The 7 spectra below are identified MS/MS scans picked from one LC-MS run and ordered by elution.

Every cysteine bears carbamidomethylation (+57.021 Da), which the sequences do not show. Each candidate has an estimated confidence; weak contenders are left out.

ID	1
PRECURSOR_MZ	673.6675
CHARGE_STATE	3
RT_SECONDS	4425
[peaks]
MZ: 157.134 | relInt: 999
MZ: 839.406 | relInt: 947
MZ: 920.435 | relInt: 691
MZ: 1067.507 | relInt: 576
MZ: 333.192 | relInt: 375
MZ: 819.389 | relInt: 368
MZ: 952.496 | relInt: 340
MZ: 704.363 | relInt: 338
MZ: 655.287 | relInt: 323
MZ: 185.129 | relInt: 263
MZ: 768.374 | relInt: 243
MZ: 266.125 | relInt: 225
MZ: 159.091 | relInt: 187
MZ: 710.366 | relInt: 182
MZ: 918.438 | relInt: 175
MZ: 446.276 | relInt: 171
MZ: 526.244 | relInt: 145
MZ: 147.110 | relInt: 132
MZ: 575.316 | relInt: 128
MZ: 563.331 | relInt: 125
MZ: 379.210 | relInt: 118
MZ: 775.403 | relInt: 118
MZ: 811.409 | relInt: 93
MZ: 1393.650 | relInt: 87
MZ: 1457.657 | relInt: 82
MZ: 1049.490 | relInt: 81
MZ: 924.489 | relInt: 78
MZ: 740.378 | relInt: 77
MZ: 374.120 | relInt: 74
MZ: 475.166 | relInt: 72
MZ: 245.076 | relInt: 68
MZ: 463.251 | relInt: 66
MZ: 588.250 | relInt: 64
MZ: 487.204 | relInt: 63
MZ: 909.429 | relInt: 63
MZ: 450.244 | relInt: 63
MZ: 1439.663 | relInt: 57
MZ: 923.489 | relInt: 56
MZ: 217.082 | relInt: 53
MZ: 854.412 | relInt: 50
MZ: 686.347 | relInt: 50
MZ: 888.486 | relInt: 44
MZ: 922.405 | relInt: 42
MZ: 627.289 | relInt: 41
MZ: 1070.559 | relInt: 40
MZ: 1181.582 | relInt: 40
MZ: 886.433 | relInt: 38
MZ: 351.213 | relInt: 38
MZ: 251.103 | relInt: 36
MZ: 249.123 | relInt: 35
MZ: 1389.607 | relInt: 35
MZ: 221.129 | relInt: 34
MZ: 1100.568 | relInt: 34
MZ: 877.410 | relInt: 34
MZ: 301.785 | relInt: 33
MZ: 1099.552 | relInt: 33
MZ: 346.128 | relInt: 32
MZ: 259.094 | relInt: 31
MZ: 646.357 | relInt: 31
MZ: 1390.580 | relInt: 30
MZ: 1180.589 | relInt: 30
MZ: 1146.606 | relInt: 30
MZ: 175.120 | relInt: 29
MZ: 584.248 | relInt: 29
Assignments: 147.110 (y(1)), 157.134 (a(2)), 159.091 (immonium W), 185.129 (b(2)), 217.082 (internal TD), 221.129 (internal FT-CO), 245.076 (internal DE), 249.123 (internal FT), 259.094 (internal EE), 266.125 (internal AGH), 333.192 (y(2)), 374.120 (internal DEE), 379.210 (internal IAGH), 446.276 (y(3)), 450.244 (b(5)), 475.166 (internal TDEE), 487.204 (internal DEEL), 563.331 (b(6)), 575.316 (y(4)), 686.347 (y(5)-H2O), 704.363 (y(5)), 710.366 (b(7)), 811.409 (a(8)), 819.389 (y(6)), 839.406 (b(8)), 909.429 (y(15)-NH3²⁺), 920.435 (y(7)), 952.496 (b(9)), 1049.490 (y(8)-H2O), 1067.507 (y(8)), 1099.552 (b(10)), 1180.589 (y(9)), 1181.582 (y(9) iso1)
Interpretation: AIAGHLM[+15.9949]ELFTDEELWK
Confidence: firm, 99%
Modifications: oxidation on M7
Formula: C92H139N21O28S
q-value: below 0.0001

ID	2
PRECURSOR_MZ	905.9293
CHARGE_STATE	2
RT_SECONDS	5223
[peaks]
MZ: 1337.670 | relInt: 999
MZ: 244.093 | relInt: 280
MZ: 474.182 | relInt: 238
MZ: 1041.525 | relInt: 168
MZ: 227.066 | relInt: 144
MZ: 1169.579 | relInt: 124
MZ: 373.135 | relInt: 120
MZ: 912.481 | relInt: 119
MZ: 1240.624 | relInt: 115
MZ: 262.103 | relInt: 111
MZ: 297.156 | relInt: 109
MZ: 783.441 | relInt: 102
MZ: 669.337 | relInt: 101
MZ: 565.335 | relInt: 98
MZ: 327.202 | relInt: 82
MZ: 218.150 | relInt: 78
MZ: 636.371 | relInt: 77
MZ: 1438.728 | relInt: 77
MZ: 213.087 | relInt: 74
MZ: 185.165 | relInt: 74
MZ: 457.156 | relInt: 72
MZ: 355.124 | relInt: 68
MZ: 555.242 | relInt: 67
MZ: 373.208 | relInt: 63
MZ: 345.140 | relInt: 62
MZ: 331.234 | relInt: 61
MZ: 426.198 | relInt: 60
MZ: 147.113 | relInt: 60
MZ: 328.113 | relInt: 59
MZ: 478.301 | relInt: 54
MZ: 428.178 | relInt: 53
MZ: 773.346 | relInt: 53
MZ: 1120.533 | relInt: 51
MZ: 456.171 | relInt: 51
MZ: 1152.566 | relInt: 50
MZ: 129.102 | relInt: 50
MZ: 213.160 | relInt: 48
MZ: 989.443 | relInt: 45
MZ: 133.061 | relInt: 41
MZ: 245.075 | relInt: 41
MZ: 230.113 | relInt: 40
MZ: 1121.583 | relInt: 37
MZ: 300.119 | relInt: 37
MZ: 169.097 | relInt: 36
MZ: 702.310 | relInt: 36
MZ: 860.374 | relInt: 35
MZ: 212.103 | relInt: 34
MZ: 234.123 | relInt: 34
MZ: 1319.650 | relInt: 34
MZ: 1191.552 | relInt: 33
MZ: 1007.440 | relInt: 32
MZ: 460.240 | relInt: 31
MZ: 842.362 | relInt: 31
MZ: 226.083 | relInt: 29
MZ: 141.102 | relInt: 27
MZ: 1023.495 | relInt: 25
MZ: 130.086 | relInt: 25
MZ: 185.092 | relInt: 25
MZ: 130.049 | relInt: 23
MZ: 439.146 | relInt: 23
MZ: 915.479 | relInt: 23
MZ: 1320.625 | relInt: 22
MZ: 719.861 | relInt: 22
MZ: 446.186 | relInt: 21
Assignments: 129.102 (y(1)-H2O), 130.049 (b(1)), 130.086 (y(1)-NH3), 141.102 (internal PA-CO), 147.113 (y(1)), 169.097 (internal PA), 212.103 (internal QT-H2O), 218.150 (y(2)), 227.066 (b(2)-H2O), 230.113 (internal QT), 244.093 (internal DQ), 245.075 (b(2)), 297.156 (internal PAQ), 331.234 (y(3)), 345.140 (a(3)), 355.124 (b(3)-H2O), 373.135 (b(3)), 426.198 (internal PAQE), 446.186 (a(4)), 456.171 (b(4)-H2O), 457.156 (b(4)-NH3), 474.182 (b(4)), 478.301 (y(4)), 555.242 (internal PAQEE), 565.335 (y(5)), 636.371 (y(6)), 669.337 (y(12)²⁺), 702.310 (internal PAQEEF), 719.861 (y(13)²⁺), 783.441 (y(7)), 912.481 (y(8)), 1041.525 (y(9)), 1152.566 (y(10)-NH3), 1169.579 (y(10)), 1240.624 (y(11)), 1319.650 (y(12)-H2O), 1337.670 (y(12)), 1438.728 (y(13))
Interpretation: [+42.0106]-SDQTPAQEEFASFLAK
Confidence: firm, 99%
Modifications: acetylation on the N-terminus
Formula: C80H119N19O29
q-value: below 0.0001

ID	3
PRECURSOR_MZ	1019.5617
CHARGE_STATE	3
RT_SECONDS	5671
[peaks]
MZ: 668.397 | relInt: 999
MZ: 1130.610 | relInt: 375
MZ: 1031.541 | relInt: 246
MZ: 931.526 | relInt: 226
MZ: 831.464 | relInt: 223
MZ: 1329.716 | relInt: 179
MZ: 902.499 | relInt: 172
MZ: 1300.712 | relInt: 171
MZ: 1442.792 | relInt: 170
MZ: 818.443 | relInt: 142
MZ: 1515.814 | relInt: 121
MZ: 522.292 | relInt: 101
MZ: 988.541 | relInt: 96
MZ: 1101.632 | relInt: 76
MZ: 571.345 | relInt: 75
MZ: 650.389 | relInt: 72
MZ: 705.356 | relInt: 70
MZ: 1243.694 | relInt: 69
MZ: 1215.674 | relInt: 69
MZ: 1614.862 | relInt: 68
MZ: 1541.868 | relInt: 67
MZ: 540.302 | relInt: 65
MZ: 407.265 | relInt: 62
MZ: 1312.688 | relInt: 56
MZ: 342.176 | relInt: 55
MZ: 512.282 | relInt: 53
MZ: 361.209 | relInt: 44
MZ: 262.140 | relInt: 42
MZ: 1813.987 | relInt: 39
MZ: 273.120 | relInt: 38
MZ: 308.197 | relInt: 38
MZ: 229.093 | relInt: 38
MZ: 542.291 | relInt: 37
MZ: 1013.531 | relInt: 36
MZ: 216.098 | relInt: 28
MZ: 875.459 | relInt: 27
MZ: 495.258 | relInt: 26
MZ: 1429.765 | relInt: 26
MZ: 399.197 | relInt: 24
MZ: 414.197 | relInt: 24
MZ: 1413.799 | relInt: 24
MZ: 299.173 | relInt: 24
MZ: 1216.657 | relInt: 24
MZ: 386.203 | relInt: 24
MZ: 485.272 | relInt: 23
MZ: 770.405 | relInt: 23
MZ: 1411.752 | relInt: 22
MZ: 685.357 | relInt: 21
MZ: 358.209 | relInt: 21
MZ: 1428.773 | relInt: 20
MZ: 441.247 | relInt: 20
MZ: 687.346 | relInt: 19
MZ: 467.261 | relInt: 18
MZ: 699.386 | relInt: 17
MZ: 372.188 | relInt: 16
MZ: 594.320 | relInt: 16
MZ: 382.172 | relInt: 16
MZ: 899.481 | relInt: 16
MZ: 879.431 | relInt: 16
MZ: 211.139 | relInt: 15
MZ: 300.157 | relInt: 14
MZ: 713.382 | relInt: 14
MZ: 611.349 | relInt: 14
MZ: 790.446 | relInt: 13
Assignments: 216.098 (internal SQ), 229.093 (internal NN), 262.140 (y(2)), 273.120 (internal SQG), 299.173 (b(3)), 300.157 (internal VEA), 308.197 (internal PPL), 342.176 (internal LNN), 361.209 (y(3)), 372.188 (internal QDK), 386.203 (a(4)), 399.197 (internal GLNN), 407.265 (internal PPLV), 414.197 (b(4)), 441.247 (internal NNLV), 522.292 (internal PPLVD), 542.291 (b(5)), 571.345 (y(5)), 650.389 (y(6)-H2O), 668.397 (y(6)), 687.346 (b(6)-H2O), 705.356 (b(6)), 790.446 (a(7)), 818.443 (b(7)), 831.464 (y(7)), 902.499 (y(8)), 931.526 (b(8)), 988.541 (b(9)), 1013.531 (y(9)-H2O), 1031.541 (y(9)), 1101.632 (b(10)), 1130.610 (y(10)), 1215.674 (b(11)), 1243.694 (y(11)), 1300.712 (y(12)), 1312.688 (b(12)-NH3), 1329.716 (b(12)), 1411.752 (y(13)-NH3), 1428.773 (y(13)), 1429.765 (y(13) iso1), 1442.792 (b(13)), 1515.814 (y(14)), 1541.868 (b(14)), 1614.862 (y(15)), 1813.987 (b(17))
Interpretation: LGQDKYLLGLNNLVSQGIVEAYPPLVDK
Confidence: firm, 99%
Modifications: none
Formula: C140H226N34O42
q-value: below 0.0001

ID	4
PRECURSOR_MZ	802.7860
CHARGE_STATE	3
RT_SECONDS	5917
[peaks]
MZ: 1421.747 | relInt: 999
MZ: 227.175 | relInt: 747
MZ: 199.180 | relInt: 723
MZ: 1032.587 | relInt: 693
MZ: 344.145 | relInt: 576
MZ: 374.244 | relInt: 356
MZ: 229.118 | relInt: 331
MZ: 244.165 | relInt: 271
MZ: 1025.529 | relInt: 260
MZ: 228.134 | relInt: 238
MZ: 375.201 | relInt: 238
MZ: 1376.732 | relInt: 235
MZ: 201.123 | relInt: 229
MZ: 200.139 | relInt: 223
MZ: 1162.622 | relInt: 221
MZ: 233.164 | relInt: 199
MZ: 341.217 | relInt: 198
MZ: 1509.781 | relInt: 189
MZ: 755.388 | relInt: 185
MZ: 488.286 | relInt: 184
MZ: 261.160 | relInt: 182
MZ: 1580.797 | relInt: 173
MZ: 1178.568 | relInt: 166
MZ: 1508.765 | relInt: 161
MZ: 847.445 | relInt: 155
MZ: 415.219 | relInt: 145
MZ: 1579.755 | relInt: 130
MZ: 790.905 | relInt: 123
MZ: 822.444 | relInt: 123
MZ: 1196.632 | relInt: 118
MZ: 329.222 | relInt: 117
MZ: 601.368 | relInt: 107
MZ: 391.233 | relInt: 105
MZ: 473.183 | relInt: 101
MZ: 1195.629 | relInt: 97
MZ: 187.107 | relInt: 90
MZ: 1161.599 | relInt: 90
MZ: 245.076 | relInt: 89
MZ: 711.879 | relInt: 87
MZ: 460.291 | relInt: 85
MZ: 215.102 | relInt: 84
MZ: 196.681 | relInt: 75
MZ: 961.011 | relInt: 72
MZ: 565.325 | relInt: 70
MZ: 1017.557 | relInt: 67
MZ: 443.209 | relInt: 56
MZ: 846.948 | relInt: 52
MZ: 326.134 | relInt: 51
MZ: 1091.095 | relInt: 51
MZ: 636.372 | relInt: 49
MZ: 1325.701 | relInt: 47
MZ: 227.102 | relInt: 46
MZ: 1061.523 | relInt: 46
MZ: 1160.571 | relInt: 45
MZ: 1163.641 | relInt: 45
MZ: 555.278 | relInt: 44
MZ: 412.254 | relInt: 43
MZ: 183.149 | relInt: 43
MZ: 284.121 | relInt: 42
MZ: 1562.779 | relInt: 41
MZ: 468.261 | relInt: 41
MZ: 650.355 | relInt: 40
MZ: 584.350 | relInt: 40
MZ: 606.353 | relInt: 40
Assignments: 199.180 (a(2)), 227.175 (b(2)), 244.165 (y(2)), 284.121 (internal PEG), 341.217 (internal LNI), 374.244 (b(3)), 375.201 (internal FLN), 391.233 (y(3)), 412.254 (internal NILA), 488.286 (internal IFLN), 584.350 (b(5)-NH3), 601.368 (b(5)), 606.353 (y(5)), 846.948 (y(16)²⁺), 1025.529 (y(9)), 1195.629 (y(11)), 1196.632 (y(11) iso1), 1421.747 (y(13)), 1508.765 (y(14)), 1509.781 (y(14) iso1), 1562.779 (y(15)-NH3)
Interpretation: IIFLNILASPEGISNFASKFPK
Confidence: firm, 99%
Modifications: none
Formula: C115H180N26O30
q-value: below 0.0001
Likely interfering peptide: VEDVEPIWASLFAK (2+), giving 229.118 (b(2)), 344.145 (b(3)), 443.209 (b(4)), 636.372 (y(6)), 822.444 (y(7)), 1032.587 (y(9))

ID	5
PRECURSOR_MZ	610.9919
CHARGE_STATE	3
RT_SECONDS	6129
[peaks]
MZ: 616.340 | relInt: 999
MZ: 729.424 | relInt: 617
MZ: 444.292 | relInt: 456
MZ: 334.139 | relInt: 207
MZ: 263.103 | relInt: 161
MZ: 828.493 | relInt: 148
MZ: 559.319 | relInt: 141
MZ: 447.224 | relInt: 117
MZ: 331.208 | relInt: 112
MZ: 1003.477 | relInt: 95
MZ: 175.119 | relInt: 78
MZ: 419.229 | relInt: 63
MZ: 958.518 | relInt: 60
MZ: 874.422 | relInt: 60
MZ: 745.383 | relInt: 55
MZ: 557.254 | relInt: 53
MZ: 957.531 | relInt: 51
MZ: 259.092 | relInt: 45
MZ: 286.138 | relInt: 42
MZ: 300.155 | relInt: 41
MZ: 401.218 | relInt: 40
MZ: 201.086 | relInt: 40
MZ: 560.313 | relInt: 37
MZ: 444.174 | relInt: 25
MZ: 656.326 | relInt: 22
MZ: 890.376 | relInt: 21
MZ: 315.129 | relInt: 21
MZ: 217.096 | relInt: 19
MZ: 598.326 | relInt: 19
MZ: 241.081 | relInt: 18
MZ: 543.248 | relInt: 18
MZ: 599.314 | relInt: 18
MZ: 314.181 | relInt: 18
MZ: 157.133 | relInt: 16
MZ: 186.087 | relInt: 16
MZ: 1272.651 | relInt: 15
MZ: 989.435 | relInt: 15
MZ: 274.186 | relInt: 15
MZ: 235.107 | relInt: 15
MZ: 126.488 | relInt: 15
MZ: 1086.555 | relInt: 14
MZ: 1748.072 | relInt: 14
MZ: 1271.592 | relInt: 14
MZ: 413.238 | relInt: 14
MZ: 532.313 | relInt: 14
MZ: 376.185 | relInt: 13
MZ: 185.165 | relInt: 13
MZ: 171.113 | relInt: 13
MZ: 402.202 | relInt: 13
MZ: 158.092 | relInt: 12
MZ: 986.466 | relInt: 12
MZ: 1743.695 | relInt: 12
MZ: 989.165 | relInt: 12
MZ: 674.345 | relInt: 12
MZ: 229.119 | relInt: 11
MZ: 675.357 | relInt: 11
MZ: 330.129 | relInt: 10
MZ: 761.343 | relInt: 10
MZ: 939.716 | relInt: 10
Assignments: 158.092 (y(1)-NH3), 171.113 (internal LG), 175.119 (y(1)), 186.087 (internal GGA), 201.086 (internal AE), 229.119 (internal EV), 235.107 (a(2)), 241.081 (internal EE-H2O), 259.092 (internal EE), 263.103 (b(2)), 274.186 (y(2)), 286.138 (internal LGD), 300.155 (internal DAI), 314.181 (y(3)-NH3), 315.129 (internal GGAE), 330.129 (internal AEE), 331.208 (y(3)), 334.139 (b(3)), 413.238 (internal DAIL), 419.229 (a(4)), 444.292 (y(4)), 447.224 (b(4)), 532.313 (a(5)), 559.319 (y(5)), 560.313 (b(5)), 598.326 (y(6)-H2O), 599.314 (b(6)-H2O), 616.340 (y(6)), 674.345 (b(7)), 729.424 (y(7)), 745.383 (b(8)), 828.493 (y(8)), 874.422 (b(9)), 957.531 (y(9)), 1003.477 (b(10)), 1272.651 (b(13))
Interpretation: FDAILGGAEEVLGDLGVR
Confidence: firm, 99%
Modifications: none
Formula: C81H131N21O27
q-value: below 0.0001

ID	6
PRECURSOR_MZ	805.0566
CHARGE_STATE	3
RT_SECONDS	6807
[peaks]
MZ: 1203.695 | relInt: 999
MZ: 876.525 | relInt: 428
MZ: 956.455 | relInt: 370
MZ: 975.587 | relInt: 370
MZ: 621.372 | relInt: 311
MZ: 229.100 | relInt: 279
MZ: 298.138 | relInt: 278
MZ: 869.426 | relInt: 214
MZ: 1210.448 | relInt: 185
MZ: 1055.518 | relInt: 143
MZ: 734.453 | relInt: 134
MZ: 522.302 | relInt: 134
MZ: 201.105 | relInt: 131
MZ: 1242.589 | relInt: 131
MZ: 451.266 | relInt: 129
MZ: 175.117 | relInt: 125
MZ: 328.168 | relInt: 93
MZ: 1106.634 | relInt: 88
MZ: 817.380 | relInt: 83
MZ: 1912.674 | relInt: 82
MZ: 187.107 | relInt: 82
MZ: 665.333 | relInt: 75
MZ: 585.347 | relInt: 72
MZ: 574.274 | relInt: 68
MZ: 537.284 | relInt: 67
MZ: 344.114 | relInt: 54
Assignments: 175.117 (y(1)), 201.105 (internal PM-CO), 229.100 (internal PM), 328.168 (internal PMV), 451.266 (y(3)), 522.302 (y(4)), 621.372 (y(5)), 734.453 (y(6)), 876.525 (y(8)), 975.587 (y(9)), 1106.634 (y(10)), 1203.695 (y(11)), 1210.448 (b(13))
Interpretation: TGDPFDGGSSM[+15.9949]AAPMVAALVAYLR
Confidence: good, 90%
Modifications: oxidation on M11
Formula: C105H165N27O34S2
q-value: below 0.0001

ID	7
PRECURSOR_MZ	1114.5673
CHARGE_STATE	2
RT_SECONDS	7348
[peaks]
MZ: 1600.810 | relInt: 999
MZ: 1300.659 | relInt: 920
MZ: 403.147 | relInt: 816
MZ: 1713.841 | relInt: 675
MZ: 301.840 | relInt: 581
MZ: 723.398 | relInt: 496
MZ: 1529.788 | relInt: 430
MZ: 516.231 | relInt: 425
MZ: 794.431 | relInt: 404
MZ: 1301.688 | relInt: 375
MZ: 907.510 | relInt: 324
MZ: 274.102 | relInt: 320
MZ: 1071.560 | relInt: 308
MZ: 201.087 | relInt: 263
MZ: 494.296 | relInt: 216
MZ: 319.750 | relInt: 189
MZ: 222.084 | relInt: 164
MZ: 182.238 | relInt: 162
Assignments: 201.087 (internal AE), 274.102 (b(3)), 403.147 (b(4)), 494.296 (y(4)), 516.231 (b(5)), 723.398 (y(6)), 794.431 (y(7)), 907.510 (y(8)), 1300.659 (y(11))
Interpretation: SDAEILADITEYLATQYALK
Confidence: good, 90%
Modifications: none
Formula: C100H158N22O35
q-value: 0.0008

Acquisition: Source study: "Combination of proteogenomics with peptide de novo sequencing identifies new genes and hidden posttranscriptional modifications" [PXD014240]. The origin of the sample is Sordaria macrospora. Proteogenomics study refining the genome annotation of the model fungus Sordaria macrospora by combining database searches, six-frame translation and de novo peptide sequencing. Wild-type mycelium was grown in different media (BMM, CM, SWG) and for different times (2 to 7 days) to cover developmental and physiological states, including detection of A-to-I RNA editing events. Conditions of this sample: strain: R19027 (wild type); genotype: wild type; genome: PRJNA391581; material: mycelium; time: 7 days; medium: BMM liquid medium; method: trypsin digestion, pH 8. The proteins underwent trypsin digestion.